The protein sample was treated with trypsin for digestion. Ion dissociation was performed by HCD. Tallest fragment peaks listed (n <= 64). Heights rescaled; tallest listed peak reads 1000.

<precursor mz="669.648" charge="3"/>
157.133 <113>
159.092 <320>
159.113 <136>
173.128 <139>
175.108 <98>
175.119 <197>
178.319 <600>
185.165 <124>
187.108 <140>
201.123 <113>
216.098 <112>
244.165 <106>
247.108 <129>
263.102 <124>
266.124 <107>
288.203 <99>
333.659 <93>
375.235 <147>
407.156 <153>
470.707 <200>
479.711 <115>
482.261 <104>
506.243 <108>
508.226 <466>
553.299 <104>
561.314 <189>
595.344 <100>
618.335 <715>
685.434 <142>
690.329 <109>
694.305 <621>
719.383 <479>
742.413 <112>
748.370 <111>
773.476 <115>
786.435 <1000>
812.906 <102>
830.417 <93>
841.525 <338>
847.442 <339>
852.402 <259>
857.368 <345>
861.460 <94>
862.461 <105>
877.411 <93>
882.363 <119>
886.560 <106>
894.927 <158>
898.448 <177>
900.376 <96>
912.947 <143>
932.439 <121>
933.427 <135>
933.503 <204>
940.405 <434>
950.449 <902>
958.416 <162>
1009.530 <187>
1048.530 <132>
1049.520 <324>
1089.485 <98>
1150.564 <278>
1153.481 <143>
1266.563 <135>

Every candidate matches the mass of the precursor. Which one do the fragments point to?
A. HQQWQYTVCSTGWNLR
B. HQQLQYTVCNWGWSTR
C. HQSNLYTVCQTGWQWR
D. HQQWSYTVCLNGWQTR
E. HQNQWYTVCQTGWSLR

The answer is E, HQNQWYTVCQTGWSLR. The counts of b and y ions that match are 3 for A, 2 for B, 2 for C, 2 for D and 16 for E.

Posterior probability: 99%
Labelled peaks:
y(1)+ +R 175.119
y(2)+ +L 288.203
y(3)+ +S 375.235
y(4)+ +W 561.314
y(5)+ +G 618.335
y(6)+ +T 719.383
y(7)+ +Q 847.442
y(8)+ +C 950.449
y(9)+ +V 1049.520
y(10)+ +T 1150.564
b(2)+ +HQ 266.124
b(4)+ +NQ 508.226
b(5)+ +W 694.305
b(6)+ +Y 857.368
b(7)+ +T 958.416
b(7)++ 479.711
y(7)-NH3+ 830.417
y(8)-H2O+ 932.439
y(8)-NH3+ 933.427
b(7)-H2O+ 940.405
b(7)-H2O++ 470.707
internal TV-CO 173.128
internal TV 201.123
W immonium 159.092